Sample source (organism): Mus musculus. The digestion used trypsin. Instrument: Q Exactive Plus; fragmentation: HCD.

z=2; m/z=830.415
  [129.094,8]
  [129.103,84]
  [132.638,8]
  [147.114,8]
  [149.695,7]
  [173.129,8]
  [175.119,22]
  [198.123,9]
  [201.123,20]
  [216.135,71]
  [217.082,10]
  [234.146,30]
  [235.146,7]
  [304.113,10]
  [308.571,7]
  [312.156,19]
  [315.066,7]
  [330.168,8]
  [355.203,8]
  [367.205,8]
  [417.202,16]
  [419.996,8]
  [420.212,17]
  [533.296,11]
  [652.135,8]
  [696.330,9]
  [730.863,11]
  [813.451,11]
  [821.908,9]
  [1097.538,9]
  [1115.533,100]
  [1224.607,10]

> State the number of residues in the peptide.
15 residues.

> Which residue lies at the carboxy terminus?
It is lysine (K).

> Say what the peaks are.
y1 +K = 147.114, y2 +S = 234.146, y4 +GE = 420.212, y5 +L = 533.296, y10 = 1115.533, b2 +LS = 201.123, b3 +E = 330.168, b4 +S = 417.202, y1-H2O = 129.103, y2-H2O = 216.135, y10-H2O = 1097.538, b3-H2O = 312.156, a2 = 173.129, parent-NH3 2+ = 821.908, SE internal = 217.082, SES internal = 304.113

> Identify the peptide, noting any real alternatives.
LSESKPNENQLGESK, near certain

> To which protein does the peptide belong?
Nipped-B-like protein (Nipbl, Q6KCD5), residues 620 to 634.